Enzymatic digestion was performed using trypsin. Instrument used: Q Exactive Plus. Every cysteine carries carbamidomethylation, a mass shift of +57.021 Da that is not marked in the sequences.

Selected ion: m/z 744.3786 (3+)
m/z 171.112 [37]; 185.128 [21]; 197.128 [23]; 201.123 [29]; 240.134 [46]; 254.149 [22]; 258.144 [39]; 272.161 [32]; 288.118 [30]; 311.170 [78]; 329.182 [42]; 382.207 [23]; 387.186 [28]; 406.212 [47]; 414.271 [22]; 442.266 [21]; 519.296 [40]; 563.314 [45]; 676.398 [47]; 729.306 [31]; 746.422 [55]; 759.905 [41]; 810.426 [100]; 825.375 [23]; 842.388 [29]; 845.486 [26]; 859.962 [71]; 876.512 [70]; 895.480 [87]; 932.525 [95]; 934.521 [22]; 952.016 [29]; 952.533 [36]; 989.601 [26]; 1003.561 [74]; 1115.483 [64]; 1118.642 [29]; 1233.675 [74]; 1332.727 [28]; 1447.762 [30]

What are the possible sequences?
QIENEDLGTDLASVNILMQK
How sure: 99%

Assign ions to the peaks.
- 932.525: y8
- 1003.561: y9
- 1115.483: b10
- 746.422: y6
- 406.212: y3
- 519.296: y4
- 258.144: y2-17
- 272.161: internal-LGT
- 729.306: b6
- 842.388: b7
- 387.186: internal-DLGT
- 1332.727: y12
- 845.486: y7
- 254.149: internal-LGT-18

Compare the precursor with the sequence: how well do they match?
Theory gives m/z 744.3790; the error is then -0.5 ppm.